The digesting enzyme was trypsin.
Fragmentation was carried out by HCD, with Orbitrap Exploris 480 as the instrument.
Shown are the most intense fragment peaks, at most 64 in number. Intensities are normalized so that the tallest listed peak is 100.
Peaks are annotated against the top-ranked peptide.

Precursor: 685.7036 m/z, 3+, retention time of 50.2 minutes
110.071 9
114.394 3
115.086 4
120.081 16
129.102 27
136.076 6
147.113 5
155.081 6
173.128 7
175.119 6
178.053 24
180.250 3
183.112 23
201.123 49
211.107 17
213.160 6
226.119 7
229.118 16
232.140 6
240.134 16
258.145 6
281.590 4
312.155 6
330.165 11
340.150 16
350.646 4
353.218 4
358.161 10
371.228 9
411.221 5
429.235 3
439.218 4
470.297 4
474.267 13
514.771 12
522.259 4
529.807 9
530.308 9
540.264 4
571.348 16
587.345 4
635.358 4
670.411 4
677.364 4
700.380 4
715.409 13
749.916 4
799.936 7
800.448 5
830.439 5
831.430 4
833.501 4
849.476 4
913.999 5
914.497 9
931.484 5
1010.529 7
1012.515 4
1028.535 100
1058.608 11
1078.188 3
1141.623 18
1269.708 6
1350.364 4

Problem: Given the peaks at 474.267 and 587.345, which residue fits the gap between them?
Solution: gap=113.078; residue=leucine or isoleucine (L/I); residue mass=113.084

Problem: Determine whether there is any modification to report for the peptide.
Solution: No reportable modification.

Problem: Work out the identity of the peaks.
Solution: {"175.12": "y1", "201.12": "a2", "211.11": "b2-H2O", "229.12": "b2", "232.14": "y2", "240.13": "int. EK-H2O", "258.15": "int. EK", "330.17": "a3", "340.15": "b3-H2O", "353.22": "int. EKI-H2O", "358.16": "b3", "371.23": "int. EKI", "429.24": "int. VEVT", "439.22": "b4-H2O", "470.30": "int. VEKI", "474.27": "y4", "514.77": "y9^2", "540.26": "b5-H2O", "587.35": "y5", "635.36": "y11^2", "715.41": "y6", "799.94": "y14^2", "830.44": "y7", "849.48": "y15^2", "914.00": "y16^2", "914.50": "y16^2 isotope", "931.48": "y8", "1010.53": "b9-NH3", "1028.54": "y9", "1141.62": "y10", "1269.71": "y11"}

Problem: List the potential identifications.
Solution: EVEVTVEKIPTDQILEGR
Reliability: very strong
Other possibilities: none close

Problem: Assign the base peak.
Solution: The signal at m/z 1028.535 corresponds to y9, namely the last 9 residues (PTDQILEGR), charge 1+.